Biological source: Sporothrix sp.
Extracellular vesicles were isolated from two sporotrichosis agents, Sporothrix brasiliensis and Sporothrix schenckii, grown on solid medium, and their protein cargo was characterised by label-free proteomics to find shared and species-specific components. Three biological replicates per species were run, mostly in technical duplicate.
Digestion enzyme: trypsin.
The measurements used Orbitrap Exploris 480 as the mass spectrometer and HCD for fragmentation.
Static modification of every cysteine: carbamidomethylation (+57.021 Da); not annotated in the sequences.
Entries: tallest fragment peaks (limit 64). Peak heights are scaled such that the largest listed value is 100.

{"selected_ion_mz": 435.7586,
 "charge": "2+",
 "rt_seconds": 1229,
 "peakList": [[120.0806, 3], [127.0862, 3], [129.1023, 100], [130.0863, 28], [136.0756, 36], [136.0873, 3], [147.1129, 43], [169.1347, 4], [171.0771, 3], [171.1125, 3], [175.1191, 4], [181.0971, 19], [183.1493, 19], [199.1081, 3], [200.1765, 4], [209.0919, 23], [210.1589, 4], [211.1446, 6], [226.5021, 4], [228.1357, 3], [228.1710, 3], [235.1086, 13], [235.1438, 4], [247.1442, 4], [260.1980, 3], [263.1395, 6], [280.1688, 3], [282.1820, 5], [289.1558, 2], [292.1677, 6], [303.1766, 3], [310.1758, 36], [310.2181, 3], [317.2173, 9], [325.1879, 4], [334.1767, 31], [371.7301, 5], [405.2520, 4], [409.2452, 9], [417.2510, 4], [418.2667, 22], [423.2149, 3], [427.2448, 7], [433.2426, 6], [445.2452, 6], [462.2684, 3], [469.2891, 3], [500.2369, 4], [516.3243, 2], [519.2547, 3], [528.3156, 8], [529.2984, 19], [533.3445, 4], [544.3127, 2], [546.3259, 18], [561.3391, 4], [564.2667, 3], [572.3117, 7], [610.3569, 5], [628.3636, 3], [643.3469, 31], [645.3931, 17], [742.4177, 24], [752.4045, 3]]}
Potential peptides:
1. KVAYVYK (0.99)
Precursor error: +1.8 ppm
Explained intensity: 60%
Bonds covered: 6 of 6
Order taken from the database: none
Labelled peaks:
y(1) 147.11
y(2) 310.18
y(3) 409.25
y(4) 572.31
y(5) 643.35
y(6) 742.42
b(2) 228.17
b(4) 462.27
b(5) 561.34
y(1)-H2O 129.10
y(1)-NH3 130.09
y(2)-H2O 292.17
b(2)-H2O 210.16
b(2)-NH3 211.14
b(3)-NH3 282.18
b(4)-NH3 445.25
b(5)-NH3 544.31
a(2) 200.18
a(5) 533.34
precursor-NH3++ 427.24
int(VAY) 334.18
int(VAYV) 433.24
imm(Y) 136.08